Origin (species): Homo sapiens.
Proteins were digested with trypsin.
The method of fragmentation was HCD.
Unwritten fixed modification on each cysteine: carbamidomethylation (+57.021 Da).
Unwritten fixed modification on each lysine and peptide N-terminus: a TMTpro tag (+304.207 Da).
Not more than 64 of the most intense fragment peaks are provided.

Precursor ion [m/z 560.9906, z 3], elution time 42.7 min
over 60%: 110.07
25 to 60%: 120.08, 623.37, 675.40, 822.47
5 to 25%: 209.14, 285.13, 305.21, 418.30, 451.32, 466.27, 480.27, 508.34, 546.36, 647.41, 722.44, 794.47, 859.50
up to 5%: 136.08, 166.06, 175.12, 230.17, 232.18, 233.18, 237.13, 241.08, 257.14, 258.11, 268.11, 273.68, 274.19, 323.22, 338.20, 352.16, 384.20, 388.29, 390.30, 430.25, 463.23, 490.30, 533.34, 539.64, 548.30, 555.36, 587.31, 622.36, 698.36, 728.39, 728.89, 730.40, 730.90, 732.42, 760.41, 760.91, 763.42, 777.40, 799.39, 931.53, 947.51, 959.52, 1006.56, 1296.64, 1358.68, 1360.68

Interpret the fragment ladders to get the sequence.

The uncharged mass of the precursor at m/z 560.9906 (3+) is 1679.950 Da.

y fragments, read from the C-terminus, starting with one water and one proton (19.018):
y1 451.32: +432.30 = K(+304.21)
y2 508.34: +57.02 = G
y3 623.37: +115.03 = D
y4 722.44: +99.07 = V
y5 859.50: +137.06 = H
y6 1006.56: +147.06 = F
Intact peptide (MH+) less the final y ion: 674.40 = an open gap

The b ladder begins at 1.007 (a proton) and is read from the N-terminus:
b1 418.30: +417.29 = L/I with the terminal +304.21
b2 546.36: +128.06 = Q
b3 675.40: +129.04 = E
b4 822.47: +147.07 = F
b5 959.52: +137.05 = H

IQEFHVDGK matches; calculated mass 1679.949 Da. The mass differences alone cannot distinguish L from I.

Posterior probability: 99%
Identified fragments: 110.07 immonium H, 120.08 immonium F, 209.14 int(HV-CO), 237.13 int(HV), 257.14 int(FH-CO), 258.11 int(QE), 285.13 int(FH), 305.21 intact tag, 352.16 int(HVD), 384.20 int(FHV), 390.30 a1, 418.30 b1, 430.25 y5^2, 451.32 y1, 480.27 b5^2, 508.34 y2, 546.36 b2, 587.31 b7^2, 623.37 y3, 647.41 a3, 675.40 b3, 722.44 y4, 794.47 a4, 822.47 b4, 859.50 y5, 931.53 a5, 959.52 b5, 1006.56 y6